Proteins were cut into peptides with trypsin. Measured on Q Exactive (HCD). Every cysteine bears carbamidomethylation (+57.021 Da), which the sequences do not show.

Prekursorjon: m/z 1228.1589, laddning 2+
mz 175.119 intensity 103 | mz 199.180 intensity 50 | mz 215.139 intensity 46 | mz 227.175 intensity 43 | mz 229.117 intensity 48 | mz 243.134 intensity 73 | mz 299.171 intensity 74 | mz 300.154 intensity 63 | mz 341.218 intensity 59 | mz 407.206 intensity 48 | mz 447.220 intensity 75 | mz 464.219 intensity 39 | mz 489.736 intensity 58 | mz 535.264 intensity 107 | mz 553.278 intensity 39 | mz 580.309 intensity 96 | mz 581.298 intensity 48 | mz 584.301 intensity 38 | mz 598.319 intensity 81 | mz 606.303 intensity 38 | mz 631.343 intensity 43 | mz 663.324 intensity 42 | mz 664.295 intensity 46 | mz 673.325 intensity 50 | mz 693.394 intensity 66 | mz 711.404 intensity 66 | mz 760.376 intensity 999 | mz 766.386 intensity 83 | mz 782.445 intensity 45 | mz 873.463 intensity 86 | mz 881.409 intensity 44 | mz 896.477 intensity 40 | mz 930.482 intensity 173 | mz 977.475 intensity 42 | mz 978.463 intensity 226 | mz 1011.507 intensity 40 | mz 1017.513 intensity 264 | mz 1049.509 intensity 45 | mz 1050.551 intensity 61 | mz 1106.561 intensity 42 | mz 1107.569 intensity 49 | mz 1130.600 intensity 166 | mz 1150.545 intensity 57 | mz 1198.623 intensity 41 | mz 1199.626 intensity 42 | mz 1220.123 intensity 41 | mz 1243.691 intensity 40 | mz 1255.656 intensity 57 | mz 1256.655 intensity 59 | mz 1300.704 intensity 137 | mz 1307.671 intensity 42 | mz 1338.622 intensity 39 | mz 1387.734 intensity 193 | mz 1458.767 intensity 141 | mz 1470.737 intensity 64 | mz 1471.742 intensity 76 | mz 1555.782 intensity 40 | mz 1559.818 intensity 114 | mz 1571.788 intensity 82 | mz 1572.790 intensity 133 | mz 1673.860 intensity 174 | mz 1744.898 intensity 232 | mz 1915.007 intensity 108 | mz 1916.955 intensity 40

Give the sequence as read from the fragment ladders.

Precursor: m/z 1228.1589; charge: 2+; neutral mass: 2454.303 Da.

y series, C-terminal residue first, counted from water plus a proton (19.018):
y1 175.119: +156.101 = R
y3 407.206: +232.087 = perhaps M + T (order unknown)
y(n) 535.264: +128.058 = perhaps Q, or A + G (order unknown)
y(n) 606.303: +71.039 = A
y(n) 663.324: +57.021 = G
y(n) 760.376: +97.052 = P
y(n) 873.463: +113.087 = L/I
y(n) 930.482: +57.019 = G
y(n) 1017.513: +87.031 = S
y(n) 1130.600: +113.087 = L/I
y(n) 1243.691: +113.091 = L/I
y(n) 1300.704: +57.013 = G
y(n) 1387.734: +87.030 = S
y(n) 1458.767: +71.033 = A
y(n) 1559.818: +101.051 = T
y(n) 1673.860: +114.042 = N
y(n) 1744.898: +71.038 = A
y(n) 1915.007: +170.109 = perhaps A + V, or G + L/I (order unknown)
Step from the last y ion to MH+: 540.30 = an unassigned stretch

From a start of one proton (1.007), the b ions read from the N-terminal end:
b2 243.134: +242.127 = perhaps E + L/I, or K + N (order unknown)
b(n) 598.319: +355.185 = an unassigned stretch
b(n) 711.404: +113.085 = L/I
b(n) 782.445: +71.041 = A
b(n) 896.477: +114.032 = N

Given the precursor mass, the b ion at 243.134 and the y ion at 1915.007 break bonds that are 298.18 apart: an unassigned stretch
Given the precursor mass, the b ion at 598.319 and the y ion at 1915.007 break bonds that are 57.01 apart: G

Result: <242.127><298.18>GLANTASGLLSGLPGA<128.058><232.087>R, incomplete where a mass is shown. L is written for L/I.

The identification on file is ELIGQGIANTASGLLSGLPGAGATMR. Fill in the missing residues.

242.127: EL, 242.127 by calculation
298.18: IGQ, 298.164 by calculation
128.058: GA, 128.059 by calculation
232.087: TM, 232.088 by calculation
Whole peptide: calculated 2454.290 Da, measured 2454.303.

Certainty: 0.90
Ions assigned:
| m/z | ion |
|---|---|
| 175.119 | y1 |
| 199.180 | internal-LI-CO |
| 215.139 | a2 |
| 227.175 | internal-LI |
| 243.134 | b2 |
| 299.171 | internal-IGQ |
| 407.206 | y3 |
| 535.264 | y5 |
| 580.309 | b6-H2O |
| 581.298 | b6-NH3 |
| 598.319 | b6 |
| 606.303 | y6 |
| 663.324 | y7 |
| 693.394 | b7-H2O |
| 711.404 | b7 |
| 760.376 | y8 |
| 782.445 | b8 |
| 873.463 | y9 |
| 896.477 | b9 |
| 930.482 | y10 |
| 1017.513 | y11 |
| 1050.551 | y23^2+ |
| 1130.600 | y12 |
| 1243.691 | y13 |
| 1300.704 | y14 |
| 1387.734 | y15 |
| 1458.767 | y16 |
| 1559.818 | y17 |
| 1673.860 | y18 |
| 1744.898 | y19 |
| 1915.007 | y21 |